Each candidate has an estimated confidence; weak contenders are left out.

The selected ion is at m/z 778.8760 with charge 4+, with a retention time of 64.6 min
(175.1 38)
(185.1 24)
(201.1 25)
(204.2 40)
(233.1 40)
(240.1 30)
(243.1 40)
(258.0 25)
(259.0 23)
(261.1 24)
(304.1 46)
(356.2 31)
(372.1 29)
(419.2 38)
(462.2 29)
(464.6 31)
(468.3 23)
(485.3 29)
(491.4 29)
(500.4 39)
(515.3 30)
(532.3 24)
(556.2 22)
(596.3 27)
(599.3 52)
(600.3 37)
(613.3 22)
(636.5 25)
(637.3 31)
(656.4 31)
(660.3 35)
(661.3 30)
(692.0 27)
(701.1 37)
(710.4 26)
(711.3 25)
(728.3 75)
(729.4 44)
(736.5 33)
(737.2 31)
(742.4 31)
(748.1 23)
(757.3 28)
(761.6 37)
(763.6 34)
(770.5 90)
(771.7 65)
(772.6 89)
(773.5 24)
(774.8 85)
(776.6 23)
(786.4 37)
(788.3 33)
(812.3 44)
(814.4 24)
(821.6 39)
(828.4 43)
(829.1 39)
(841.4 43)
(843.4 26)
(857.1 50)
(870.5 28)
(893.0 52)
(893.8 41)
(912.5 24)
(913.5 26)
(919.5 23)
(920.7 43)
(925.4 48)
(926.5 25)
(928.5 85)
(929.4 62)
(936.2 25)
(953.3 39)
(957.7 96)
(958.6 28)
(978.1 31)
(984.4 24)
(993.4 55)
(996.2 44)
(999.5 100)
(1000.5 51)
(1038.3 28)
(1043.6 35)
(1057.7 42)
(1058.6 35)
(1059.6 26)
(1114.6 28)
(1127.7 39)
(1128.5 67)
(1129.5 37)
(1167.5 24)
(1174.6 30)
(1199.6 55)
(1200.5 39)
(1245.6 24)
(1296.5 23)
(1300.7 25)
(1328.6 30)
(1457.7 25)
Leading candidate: KQVEQEKC(cam)ELQAALEEAEASLEHEEGK (uncertain); or KQVEQEKC(cam)EIQAALEEAEASLEHEEGK (uncertain)
Measured neutral mass: 3111.475 Da
Ion assignments for the leading candidate: 204.2 [y_2], 240.1 [b_2-NH3], 243.1 [b_4 2+], 356.2 [b_3], 462.2 [y_4], 468.3 [b_4-NH3], 485.3 [b_4], 515.3 [b_13 3+], 596.3 [b_5-NH3], 599.3 [y_5], 613.3 [b_5], 701.1 [b_11 2+], 728.3 [y_6], 736.5 [b_12 2+], 742.4 [b_6], 774.8 [parent-H2O 4+], 821.6 [y_15 2+], 828.4 [b_14 2+], 841.4 [y_7], 857.1 [y_16 2+], 870.5 [b_7], 893.0 [b_15 2+], 928.5 [y_8], 929.4 [y_8 13C], 957.7 [b_16 2+], 993.4 [b_17 2+], 999.5 [y_9], 1000.5 [y_9 13C], 1057.7 [b_18 2+], 1128.5 [y_10], 1129.5 [y_10 13C], 1199.6 [y_11], 1200.5 [y_11 13C], 1328.6 [y_12], 1457.7 [y_13]

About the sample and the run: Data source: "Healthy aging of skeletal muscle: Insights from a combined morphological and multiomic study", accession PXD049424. The biological source of the sample is Homo sapiens. The sample: material: skeletal muscle biopsy; clinical group: healthy (no neuromuscular disorder); extract: whole tissue protein lysate, tryptic digest. Protease: trypsin. Mass spectrometer: Orbitrap Fusion Lumos. Fragmentation method: HCD. Fragments were measured at unit resolution, so match them within 0.5 m/z.